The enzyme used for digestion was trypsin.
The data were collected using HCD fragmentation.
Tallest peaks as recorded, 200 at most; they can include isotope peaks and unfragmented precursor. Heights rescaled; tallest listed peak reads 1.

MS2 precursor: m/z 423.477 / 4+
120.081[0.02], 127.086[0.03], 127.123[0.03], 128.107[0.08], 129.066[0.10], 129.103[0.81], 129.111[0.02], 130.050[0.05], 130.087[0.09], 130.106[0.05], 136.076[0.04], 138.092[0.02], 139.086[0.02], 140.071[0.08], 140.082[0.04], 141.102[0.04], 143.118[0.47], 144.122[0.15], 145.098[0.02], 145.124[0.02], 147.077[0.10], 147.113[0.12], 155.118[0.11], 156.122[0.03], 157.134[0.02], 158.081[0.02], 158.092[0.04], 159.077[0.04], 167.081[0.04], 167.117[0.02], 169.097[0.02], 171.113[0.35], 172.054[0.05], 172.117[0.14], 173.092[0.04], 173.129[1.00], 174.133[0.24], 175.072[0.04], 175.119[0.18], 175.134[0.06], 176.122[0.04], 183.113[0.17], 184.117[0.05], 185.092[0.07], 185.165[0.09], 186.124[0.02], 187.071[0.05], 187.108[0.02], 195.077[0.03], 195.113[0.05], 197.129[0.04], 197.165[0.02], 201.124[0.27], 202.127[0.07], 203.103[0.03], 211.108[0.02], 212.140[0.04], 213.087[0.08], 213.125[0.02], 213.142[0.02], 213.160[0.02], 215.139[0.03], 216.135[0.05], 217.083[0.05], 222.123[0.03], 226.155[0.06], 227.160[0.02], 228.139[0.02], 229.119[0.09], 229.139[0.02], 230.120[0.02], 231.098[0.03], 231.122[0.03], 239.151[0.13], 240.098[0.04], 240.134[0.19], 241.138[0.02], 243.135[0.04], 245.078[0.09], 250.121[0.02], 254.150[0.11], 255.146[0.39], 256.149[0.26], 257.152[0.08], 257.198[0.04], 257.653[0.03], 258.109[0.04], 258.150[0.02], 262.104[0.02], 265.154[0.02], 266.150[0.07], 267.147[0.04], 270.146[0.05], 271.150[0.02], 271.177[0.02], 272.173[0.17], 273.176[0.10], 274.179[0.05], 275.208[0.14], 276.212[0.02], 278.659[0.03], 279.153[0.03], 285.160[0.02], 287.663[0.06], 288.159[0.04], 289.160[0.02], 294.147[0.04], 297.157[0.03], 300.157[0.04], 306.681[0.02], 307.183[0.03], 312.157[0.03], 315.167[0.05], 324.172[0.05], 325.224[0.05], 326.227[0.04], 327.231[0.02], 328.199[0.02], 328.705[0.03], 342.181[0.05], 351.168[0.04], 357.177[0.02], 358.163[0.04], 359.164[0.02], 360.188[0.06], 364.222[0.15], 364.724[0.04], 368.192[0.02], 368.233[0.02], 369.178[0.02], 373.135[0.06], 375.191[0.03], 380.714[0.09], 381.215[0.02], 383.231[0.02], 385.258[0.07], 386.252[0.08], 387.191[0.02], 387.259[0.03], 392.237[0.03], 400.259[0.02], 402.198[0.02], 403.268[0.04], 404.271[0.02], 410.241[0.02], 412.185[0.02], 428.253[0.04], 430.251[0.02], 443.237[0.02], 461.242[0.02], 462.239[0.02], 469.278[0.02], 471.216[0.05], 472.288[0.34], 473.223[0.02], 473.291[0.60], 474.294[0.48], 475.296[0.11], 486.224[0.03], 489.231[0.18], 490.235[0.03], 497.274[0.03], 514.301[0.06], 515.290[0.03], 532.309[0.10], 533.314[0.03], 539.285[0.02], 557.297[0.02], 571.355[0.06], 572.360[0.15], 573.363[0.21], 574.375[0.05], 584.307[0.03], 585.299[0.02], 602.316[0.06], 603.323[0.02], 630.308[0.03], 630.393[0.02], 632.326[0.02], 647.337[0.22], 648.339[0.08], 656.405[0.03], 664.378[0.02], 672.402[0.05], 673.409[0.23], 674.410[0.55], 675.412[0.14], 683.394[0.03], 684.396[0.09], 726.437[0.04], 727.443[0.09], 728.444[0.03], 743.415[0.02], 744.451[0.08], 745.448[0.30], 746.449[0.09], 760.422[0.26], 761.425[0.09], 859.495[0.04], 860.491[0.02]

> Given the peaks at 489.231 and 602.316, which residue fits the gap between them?
The match is leucine or isoleucine (L/I): gap 113.085, residue mass 113.084.

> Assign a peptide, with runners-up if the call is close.
SSKGELETVLDEQKK [high]

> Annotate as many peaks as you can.
y1-H2O 129.103 | y6 760.422 | y5 647.337 | b5 489.231 | y2 275.208 | y1 147.113 | a2 147.077 | y4 532.309 | y6++ 380.714 | y6 isotope 761.425 | y1-NH3 130.087 | y5 isotope 648.339 | y3-H2O 385.258 | b6 602.316 | b4 360.188 | y4-H2O 514.301 | b4-H2O 342.181 | y5-H2O++ 315.167 | b5-H2O 471.216 | y5++ 324.172 | y3 403.268 | y2-H2O 257.198 | y7 859.495 | b2 175.072 | b5 isotope 490.235 | b6-H2O 584.307 | y5-NH3 630.308 | y4 isotope 533.314 | y6++ isotope 381.215 | y7 isotope 860.491 | y7++ 430.251 | b3-H2O 285.160 | y3 isotope 404.271 | b6 isotope 603.323 | y2 isotope 276.212 | b7-H2O++ 357.177

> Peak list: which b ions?
b2, b4, b5 and b6.